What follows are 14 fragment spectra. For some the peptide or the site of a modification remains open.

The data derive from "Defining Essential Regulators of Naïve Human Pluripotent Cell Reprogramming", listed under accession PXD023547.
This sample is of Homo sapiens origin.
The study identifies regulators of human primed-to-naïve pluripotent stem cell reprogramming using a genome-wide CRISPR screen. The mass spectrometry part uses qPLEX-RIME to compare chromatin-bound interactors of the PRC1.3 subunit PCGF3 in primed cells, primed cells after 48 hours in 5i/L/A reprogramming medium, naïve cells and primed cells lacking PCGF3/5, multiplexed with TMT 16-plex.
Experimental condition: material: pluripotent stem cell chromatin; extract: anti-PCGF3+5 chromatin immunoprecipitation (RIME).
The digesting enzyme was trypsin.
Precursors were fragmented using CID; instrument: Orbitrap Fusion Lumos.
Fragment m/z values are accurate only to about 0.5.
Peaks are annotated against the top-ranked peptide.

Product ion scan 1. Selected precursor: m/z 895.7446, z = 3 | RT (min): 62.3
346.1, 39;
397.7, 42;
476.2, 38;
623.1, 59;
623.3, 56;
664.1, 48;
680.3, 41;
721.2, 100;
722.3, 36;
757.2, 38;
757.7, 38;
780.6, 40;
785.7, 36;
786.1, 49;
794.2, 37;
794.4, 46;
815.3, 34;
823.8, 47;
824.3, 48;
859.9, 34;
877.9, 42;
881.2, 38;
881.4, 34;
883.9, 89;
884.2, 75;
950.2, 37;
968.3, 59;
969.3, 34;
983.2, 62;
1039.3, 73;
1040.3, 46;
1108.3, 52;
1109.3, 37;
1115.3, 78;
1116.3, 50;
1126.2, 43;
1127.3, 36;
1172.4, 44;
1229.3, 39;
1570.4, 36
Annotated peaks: y9 721.2 | b10 1115.3 | y13 1039.3 | b21(2+) 983.2 | b9 968.3 | b4 623.1 | b10+i 1116.3 | y20(2+) 786.1 | b17(2+) 824.3 | y8 664.1 | y13+i 1040.3 | b7 794.4 | b11 1172.4 | y14 1126.2 | b5 680.3 | b16(2+) 780.6 | y4 346.1 | b12 1229.3 | y19(2+) 757.2 | b8 or b19(2+) 881.2 | b3 476.2 | y9+i 722.3 | y14+i 1127.3 | y20 1570.4 | b9+i 969.3 | y21(2+) 859.9
Sequence: [TMTpro]-GGGFGGGSSFGGGS[Dehydrated]GFSGGGFGGGGFGGGR
Posterior probability: 25%
Runners-up: [TMTpro]-GGGFGGGSSFGGGSGFS[Dehydrated]GGGFGGGGFGGGR (10%); another sequence or form (65%)
Same sequence; the site is what is uncertain.

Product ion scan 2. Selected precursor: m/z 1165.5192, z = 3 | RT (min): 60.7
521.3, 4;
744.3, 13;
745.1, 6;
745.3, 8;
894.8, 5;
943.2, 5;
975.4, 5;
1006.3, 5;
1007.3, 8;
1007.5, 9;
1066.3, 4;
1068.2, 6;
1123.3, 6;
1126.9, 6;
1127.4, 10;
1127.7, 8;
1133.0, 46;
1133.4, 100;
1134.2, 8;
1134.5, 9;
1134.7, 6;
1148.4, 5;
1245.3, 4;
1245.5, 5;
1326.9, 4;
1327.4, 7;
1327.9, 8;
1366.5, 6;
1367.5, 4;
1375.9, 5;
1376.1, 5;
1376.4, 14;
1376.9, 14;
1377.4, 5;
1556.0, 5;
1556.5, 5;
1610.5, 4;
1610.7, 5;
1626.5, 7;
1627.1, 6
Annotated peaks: precursor-H3PO4(3+) 1133.0 | b22(2+) 1376.4 | y6 744.3 | b22-H3PO4(2+) 1327.4 | b18(2+) 1123.3 | b15-H3PO4(2+) 894.8 | b25(2+) 1556.0 | b20(2+) 1245.3 | b2 521.3
Sequence: [TMTpro]-TDEVPAGGSRS[Phospho]EAEDEDDEDYVPYVPLR
Posterior probability: 35%
Runners-up: [TMTpro]-TDEVPAGGS[Phospho]RSEAEDEDDEDYVPYVPLR (30%); another sequence or form (35%)
Same sequence; the site is what is uncertain.

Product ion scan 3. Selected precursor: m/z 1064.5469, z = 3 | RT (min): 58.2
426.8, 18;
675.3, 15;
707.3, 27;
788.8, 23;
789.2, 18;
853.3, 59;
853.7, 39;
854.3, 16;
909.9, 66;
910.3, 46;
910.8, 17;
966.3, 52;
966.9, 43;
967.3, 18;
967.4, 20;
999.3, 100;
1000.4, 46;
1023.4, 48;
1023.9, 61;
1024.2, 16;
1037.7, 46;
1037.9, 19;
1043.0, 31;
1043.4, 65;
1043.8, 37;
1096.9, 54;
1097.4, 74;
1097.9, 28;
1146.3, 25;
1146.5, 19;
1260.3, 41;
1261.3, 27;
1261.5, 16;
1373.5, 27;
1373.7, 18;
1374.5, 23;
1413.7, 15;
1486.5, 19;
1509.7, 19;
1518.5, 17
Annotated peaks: y8 999.3 | b13(2+) 1097.4 | b10(2+) 909.9 | b12(2+) 1023.9 | b9(2+) 853.3 | b11(2+) 966.3 | y8+i 1000.4 | y10 1260.3 | y10+i 1261.3 | y11 1373.5 | b7(2+) 707.3 | y9 1146.3 | b8(2+) 788.8 | b20(2+) 1509.7 | y12 1486.5 | b2(2+) 426.8 | y5 675.3 | b7 1413.7
Sequence: [TMTpro]-K[TMTpro]DQQSAFYEILNM[Oxidation]PNLNEEQR
Posterior probability: 99%
Elemental formula: C126[13C]14H221N33[15N]4O45S
Mass error: -0.8 ppm

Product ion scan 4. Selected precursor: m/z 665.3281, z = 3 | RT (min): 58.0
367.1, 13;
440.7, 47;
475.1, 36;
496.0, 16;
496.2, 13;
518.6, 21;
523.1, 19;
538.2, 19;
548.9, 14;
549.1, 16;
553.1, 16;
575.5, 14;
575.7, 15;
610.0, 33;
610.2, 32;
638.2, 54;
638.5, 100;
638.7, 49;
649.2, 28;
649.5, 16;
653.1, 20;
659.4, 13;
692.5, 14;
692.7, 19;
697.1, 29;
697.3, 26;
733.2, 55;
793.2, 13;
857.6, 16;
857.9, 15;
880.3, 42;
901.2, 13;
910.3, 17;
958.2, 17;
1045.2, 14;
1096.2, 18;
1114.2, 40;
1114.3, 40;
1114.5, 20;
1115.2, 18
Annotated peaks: b6 733.2 | b7(2+) 440.7 | b7 880.3 | y12 1114.3 | y6 610.0 | y7 697.1 | b12(2+) 649.2 | b9(2+) 518.6 | b13(2+) 692.7 | y11(2+) 523.1 | b10-H2O(2+) 538.2 | b18(2+) 910.3 | y10 958.2 | y4 496.0 | y5 553.1 | b11(2+) 575.7 | b17-H2O(2+) 857.9 | y11 1045.2 | y9 901.2 | b16(2+) 793.2
Sequence: [TMTpro]-GSLGGGFS[Dehydrated]SGGFSGGSFSR
Posterior probability: 80%
Runners-up: [TMTpro]-GSLGGGFSS[Dehydrated]GGFSGGSFSR (5%)
Same sequence; the site is what is uncertain.

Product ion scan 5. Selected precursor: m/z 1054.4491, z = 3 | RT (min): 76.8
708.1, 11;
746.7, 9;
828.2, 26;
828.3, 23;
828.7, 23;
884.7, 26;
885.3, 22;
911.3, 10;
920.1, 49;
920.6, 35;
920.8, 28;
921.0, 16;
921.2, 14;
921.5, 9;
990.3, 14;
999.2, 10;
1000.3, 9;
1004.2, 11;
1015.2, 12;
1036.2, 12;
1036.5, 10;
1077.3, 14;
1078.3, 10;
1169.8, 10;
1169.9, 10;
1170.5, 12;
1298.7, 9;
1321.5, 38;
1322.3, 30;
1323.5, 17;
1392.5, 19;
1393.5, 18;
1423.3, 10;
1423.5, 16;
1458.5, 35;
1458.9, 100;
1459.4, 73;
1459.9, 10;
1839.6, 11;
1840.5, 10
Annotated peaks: b24(2+) 1458.9 | b14(2+) 920.1 | y12 1321.5 | y12+i 1322.3 | b13(2+) 884.7 | b12(2+) 828.3 | y13 1392.5 | y13+i 1393.5 | b23(2+) 1423.5 | b6 1077.3 | b5 990.3 | b14 1839.6 | b14+i 1840.5 | b14-H2O(2+) 911.3 | b6+i 1078.3
Sequence: [TMTpro]-DM[Oxidation]YMESEGGDGYLAPEN[Deamidated]GYLMEAAPE at M+1
Posterior probability: 60%
Runners-up: another sequence or form (40%)

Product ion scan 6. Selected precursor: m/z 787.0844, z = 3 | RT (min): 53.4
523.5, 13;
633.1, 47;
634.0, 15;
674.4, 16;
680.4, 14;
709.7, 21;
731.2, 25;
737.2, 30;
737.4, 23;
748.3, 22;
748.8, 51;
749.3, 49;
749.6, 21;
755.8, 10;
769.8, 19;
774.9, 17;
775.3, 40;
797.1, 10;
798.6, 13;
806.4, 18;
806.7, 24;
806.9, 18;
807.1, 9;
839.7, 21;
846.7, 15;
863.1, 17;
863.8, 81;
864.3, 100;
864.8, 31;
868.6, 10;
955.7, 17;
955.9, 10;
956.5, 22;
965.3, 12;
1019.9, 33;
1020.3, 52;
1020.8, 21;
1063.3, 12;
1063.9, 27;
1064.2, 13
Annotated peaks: b10(2+) 864.3 | b13(2+) 1020.3 | y11(2+) 748.8 | b8(2+) 749.3 | b14(2+) 1063.9 | b9(2+) 806.7 | b12(2+) 956.5
Sequence: [TMTpro]-NGFIQSLK[TMTpro]DDPSQSTN
Posterior probability: 99%
Elemental formula: C89[13C]14H165N23[15N]4O35
Mass error: +0.1 ppm

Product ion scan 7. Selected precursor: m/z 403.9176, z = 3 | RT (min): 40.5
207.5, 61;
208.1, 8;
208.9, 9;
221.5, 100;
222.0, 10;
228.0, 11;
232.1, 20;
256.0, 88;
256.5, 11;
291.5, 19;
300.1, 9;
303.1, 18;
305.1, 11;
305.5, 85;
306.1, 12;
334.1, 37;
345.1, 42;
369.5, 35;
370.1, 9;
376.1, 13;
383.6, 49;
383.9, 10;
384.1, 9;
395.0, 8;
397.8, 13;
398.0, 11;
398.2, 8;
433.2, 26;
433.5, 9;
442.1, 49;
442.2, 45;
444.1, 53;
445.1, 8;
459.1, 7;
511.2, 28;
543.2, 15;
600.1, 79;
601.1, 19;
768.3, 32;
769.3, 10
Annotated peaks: b1(2+) 221.5 | b2(2+) 256.0 | b3(2+) 305.5 | y6 600.1 | y4 444.1 | b5(2+) 383.6 | b1 442.1 | y3 345.1 | b4(2+) 334.1 | y8 768.3 | b2 511.2 | b6(2+) 433.2 | y2 232.1 | y6+i 601.1 | y5 543.2 | precursor-H2O(3+) 397.8 | y8+i 769.3 | y4+i 445.1
Sequence: [TMTpro]-HS[Dehydrated]VGVVIGR
Posterior probability: 90%
Elemental formula: C48[13C]7H93N15[15N]2O13
Mass error: -0.4 ppm

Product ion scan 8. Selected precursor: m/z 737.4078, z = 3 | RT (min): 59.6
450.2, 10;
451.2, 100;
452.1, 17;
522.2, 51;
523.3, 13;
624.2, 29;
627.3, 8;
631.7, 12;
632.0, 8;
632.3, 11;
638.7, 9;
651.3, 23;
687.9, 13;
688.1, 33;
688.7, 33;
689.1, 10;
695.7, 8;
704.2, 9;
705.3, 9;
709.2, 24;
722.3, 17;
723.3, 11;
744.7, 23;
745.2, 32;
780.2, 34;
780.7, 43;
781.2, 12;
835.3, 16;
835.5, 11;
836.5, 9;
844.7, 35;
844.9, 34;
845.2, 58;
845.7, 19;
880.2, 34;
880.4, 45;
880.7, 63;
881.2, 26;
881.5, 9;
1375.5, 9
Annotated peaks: y1 451.2 | b13(2+) 880.7 | b12(2+) 845.2 | y2 522.2 | b11(2+) 780.7 | b9(2+) 688.1 | b10(2+) 745.2 | y3 651.3 | y1+i 452.1 | y4 722.3 | y5 835.3 | y9-H2O(2+) 687.9 | y2+i 523.3 | b8(2+) 631.7 | b9 1375.5 | y4-NH3 705.3 | y4-H2O 704.2
Sequence: [TMTpro]-DDPSVSK[Succinyl]EILAEAK[TMTpro]
Posterior probability: 85%
Runners-up: another sequence or form (15%)
Elemental formula: C84[13C]14H162N18[15N]4O34
Mass error: +1.8 ppm

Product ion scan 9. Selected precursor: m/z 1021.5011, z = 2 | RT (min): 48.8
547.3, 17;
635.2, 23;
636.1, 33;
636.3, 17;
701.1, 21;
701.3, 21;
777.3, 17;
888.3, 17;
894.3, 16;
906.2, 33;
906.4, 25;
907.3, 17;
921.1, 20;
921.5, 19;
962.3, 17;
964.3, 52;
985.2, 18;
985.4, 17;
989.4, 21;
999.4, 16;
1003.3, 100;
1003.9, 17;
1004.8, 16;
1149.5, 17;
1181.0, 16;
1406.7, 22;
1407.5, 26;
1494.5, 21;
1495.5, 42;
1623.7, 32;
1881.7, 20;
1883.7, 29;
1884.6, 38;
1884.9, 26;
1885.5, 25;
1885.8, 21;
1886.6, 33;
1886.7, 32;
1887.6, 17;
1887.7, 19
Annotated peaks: b4 906.2 | b10-NH3 1623.7 | y5 635.2 | b8 1406.7 | y12 1494.5 | b3 777.3 | b4-H2O 888.3 | b1 547.3
Sequence: [TMTpro]-K[Glutaryl]TEELEEESFPER at M+1
Posterior probability: 30%
Runners-up: another sequence or form (70%)

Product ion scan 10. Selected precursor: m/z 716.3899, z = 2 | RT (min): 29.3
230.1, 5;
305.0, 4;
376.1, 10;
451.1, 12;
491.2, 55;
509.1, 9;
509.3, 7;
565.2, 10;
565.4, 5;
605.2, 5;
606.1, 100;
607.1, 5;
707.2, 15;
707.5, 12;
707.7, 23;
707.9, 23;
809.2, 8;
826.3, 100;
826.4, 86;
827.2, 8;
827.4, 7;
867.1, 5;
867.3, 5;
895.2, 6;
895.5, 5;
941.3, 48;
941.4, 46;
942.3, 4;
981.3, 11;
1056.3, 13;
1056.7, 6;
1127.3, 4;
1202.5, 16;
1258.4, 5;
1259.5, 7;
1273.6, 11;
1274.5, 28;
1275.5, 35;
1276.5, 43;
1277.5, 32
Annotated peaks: b3 606.1 | y4 826.3 | b2 491.2 | y5 941.3 | precursor-H2O(2+) 707.2 | y6 1056.3 | y1 451.1 | b6 981.3 | y2 565.2 | b1 376.1 | y4-NH3 809.2 | b5 867.3 | b3+i 607.1
Sequence: [TMTpro]-ADN[Deamidated]NFNK[TMTpro]
Posterior probability: 90%
Runners-up: [TMTpro]-ADNN[Deamidated]FNK[TMTpro] (5%)
Same sequence; the site is what is uncertain.
Elemental formula: C50[13C]14H100N12[15N]4O20
Mass error: +0.1 ppm

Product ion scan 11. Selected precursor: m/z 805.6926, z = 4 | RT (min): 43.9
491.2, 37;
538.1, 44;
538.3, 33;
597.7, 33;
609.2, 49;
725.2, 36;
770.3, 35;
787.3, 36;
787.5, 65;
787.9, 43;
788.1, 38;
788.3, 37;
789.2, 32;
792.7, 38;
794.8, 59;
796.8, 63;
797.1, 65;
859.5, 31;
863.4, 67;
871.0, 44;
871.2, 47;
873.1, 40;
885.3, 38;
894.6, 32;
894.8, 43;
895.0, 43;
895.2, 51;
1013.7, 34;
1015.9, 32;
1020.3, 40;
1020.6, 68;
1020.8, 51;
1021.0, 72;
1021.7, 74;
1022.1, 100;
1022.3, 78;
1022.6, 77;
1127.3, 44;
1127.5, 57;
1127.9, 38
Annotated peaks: none made
Sequence: none found

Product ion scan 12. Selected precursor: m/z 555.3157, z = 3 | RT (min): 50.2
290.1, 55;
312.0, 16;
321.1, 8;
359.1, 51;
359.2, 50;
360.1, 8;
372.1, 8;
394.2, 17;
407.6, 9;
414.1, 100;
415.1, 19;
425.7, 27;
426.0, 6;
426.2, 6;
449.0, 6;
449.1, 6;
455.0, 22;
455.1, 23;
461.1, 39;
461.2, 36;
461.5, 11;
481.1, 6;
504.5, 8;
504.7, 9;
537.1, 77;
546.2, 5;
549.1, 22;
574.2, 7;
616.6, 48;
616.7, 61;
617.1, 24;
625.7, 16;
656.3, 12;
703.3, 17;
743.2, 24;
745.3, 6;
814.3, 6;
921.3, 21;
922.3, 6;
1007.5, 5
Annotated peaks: y4 414.1 | b8-H2O(2+) 616.7 | b6(2+) 461.1 | b5(2+) 425.7 | y6 743.2 | precursor-H2O(3+) 549.1 | b6 921.3 | y4+i 415.1 | b4 703.3 | b8(2+) 625.7 | y5 656.3 | y7(2+) 407.6 | b7(2+) 504.7 | y6(2+) 372.1 | y8(3+) 321.1 | b3 574.2 | y7 814.3 | b11(2+) 745.3 | b6+i 922.3 | y8(2+) 481.1
Sequence: [TMTpro]-GIVEFASK[Glutaryl]PAAR
Posterior probability: 90%
Elemental formula: C69[13C]7H123N17[15N]2O22
Mass error: -0.8 ppm

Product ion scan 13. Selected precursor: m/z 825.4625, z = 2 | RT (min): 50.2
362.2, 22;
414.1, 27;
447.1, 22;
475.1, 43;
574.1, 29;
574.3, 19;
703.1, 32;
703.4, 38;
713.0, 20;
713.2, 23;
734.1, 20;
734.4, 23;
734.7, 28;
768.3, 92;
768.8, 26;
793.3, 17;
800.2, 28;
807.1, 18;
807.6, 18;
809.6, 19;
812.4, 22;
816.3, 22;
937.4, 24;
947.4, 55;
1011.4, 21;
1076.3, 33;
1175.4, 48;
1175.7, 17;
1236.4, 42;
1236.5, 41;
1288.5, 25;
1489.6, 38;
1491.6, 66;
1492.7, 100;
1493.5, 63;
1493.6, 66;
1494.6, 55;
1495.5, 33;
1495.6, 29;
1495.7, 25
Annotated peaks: y8 947.4 | y10 1175.4 | b2 475.1 | b8 1236.4 | b4 703.4 | y9 1076.3 | b3 574.1 | y7 800.2 | y4 414.1 | y11 1288.5 | b6 937.4 | y6 713.2 | a2 447.1 | precursor-H2O(2+) 816.3 | b1 362.2
Sequence: [TMTpro]-GIVEFSGK[Glutaryl]PAAR
Posterior probability: 90%
Elemental formula: C68[13C]7H121N17[15N]2O22
Mass error: -0.3 ppm

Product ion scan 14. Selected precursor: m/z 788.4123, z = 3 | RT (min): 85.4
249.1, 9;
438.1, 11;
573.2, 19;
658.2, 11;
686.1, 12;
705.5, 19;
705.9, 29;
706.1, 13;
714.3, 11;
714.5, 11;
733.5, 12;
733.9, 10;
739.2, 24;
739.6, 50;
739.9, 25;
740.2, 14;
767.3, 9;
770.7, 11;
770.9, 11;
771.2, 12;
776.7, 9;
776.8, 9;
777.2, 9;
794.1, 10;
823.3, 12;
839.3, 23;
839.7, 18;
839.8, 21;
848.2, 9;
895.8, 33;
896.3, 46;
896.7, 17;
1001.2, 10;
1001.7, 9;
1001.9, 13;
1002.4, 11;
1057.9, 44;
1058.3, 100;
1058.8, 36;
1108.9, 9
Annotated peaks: b15(2+) 1058.3 | b12(2+) 896.3 | b11(2+) 839.3 | b9-H2O(2+) 705.5 | y5 573.2 | b14(2+) 1001.9 | y7 823.3 | y6 686.1 | b10(2+) 770.9 | b8(2+) 658.2 | b9(2+) 714.5 | y2 249.1 | b16(2+) 1108.9
Sequence: [TMTpro]-EQQNAFYEILHLPNLTE
Posterior probability: 85%
Runners-up: another sequence or form (15%)
Elemental formula: C101[13C]7H164N24[15N]2O33
Mass error: +0.9 ppm